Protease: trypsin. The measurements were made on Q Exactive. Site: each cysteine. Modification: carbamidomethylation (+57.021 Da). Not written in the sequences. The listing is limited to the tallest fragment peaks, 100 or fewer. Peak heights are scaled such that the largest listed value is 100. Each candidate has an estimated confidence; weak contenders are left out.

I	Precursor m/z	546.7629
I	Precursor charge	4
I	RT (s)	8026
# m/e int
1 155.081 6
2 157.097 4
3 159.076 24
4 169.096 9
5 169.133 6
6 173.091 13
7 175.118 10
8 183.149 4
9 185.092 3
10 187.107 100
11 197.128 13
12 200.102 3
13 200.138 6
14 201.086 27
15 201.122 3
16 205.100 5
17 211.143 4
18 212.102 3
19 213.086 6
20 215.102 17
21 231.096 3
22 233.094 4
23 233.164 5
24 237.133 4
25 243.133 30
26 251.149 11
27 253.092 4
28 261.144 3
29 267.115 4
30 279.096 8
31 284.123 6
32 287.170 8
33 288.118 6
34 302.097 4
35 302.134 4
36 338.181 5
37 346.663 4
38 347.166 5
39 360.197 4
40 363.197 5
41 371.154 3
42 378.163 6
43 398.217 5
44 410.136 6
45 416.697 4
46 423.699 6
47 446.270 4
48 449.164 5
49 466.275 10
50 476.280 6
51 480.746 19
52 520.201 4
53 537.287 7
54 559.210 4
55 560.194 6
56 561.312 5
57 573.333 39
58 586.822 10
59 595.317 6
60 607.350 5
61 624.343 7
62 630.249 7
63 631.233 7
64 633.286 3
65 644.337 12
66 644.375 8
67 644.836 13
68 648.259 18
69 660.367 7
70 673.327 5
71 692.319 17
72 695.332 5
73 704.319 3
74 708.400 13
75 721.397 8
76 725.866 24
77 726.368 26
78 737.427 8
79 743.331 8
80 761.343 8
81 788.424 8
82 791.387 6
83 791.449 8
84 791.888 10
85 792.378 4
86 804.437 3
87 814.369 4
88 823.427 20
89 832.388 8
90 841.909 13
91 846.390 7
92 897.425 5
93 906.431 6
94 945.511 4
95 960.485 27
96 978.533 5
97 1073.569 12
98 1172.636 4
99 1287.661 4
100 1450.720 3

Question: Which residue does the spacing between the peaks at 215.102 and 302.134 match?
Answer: The gap comes to 87.032. The residue that fits is serine (S), residue mass 87.032.

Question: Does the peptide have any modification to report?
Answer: No, nothing to report.

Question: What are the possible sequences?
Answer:
1. DVSAETMYDVLHDIEYRK (prob. 0.99)

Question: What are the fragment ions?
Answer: 466.275 -> y3, 595.317 -> y4, 708.400 -> y5, 823.427 -> y6, 960.485 -> y7, 480.746 -> y7++, 1073.569 -> y8, 537.287 -> y8++, 1172.636 -> y9, 586.822 -> y9++, 1287.661 -> y10, 644.337 -> y10++, 1450.720 -> y11, 725.866 -> y11++, 791.387 -> y12++, 841.909 -> y13++, 906.431 -> y14++, 215.102 -> b2, 302.134 -> b3, 897.425 -> y14-H2O++, 284.123 -> b3-H2O, 187.107 -> a2, 288.118 -> internal-SAE, 378.163 -> internal-YDV, 410.136 -> internal-MYD, 644.836 -> y10++ isotope, 726.368 -> y11++ isotope, 791.888 -> y12++ isotope

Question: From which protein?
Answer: START domain-containing protein 10 (STARD10, A0A671VT45), residues 125 to 142.

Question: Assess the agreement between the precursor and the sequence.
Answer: Error in ppm: +0.9 (calculated m/z 546.7624).

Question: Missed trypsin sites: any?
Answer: Missed cleavages: 1; C-terminal to R17.

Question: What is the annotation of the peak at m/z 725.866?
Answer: m/z 725.866, ion y11++, the last 11 residues (YDVLHDIEYRK), charge 2+.